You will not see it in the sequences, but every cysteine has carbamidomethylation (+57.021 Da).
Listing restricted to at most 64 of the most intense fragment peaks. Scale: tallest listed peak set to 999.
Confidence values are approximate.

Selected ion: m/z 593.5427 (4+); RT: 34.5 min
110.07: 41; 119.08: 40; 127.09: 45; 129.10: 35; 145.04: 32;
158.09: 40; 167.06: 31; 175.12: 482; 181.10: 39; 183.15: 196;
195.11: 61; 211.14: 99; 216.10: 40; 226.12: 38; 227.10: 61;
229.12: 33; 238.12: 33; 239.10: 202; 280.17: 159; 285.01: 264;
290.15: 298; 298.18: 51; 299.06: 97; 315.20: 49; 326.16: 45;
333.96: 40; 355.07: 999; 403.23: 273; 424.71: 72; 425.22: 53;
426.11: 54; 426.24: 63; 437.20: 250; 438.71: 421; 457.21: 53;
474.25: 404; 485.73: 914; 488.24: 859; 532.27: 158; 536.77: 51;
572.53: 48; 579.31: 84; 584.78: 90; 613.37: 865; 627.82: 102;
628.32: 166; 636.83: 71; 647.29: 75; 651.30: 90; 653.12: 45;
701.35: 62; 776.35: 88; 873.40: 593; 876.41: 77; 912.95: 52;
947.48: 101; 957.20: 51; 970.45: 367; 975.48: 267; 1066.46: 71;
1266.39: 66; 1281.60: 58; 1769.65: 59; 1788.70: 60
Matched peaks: {"175.12": "y1", "290.15": "y2", "403.23": "y3", "532.27": "y4", "647.29": "y5", "776.35": "y6", "873.40": "y7", "437.20": "y7^2", "970.45": "y8", "485.73": "y8^2", "457.21": "b5", "651.30": "b7", "326.16": "b7^2", "876.41": "b9", "438.71": "b9^2", "975.48": "b10", "488.24": "b10^2", "536.77": "b11^2", "636.83": "b13^2", "158.09": "y1-NH3", "1281.60": "y11-NH3", "627.82": "b13-H2O^2", "947.48": "a10", "183.15": "internal PL-CO", "195.11": "internal PP", "211.14": "internal PL", "216.10": "internal SQ", "226.12": "internal PQ", "227.10": "internal PE", "229.12": "internal LD", "280.17": "internal PLS-H2O", "298.18": "internal PLS", "426.24": "internal PLSQ", "110.07": "immonium H", "628.32": "b13-H2O^2 isotope"}
Proposed sequence: GRGGEHGPQVPLSQPPEDELDR isolated at M+1
Est. probability: 90%
Intensity explained: 63%
Bond coverage: 14 of 21
Source protein: Thyroid receptor-interacting protein 6 (TRIP6, Q15654)
Stretches of unproven order: G1-E5, H6-G7, P8-Q9, L12-S13

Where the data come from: Material from Homo sapiens was analysed. Enzyme: trypsin. Fragmentation type: HCD.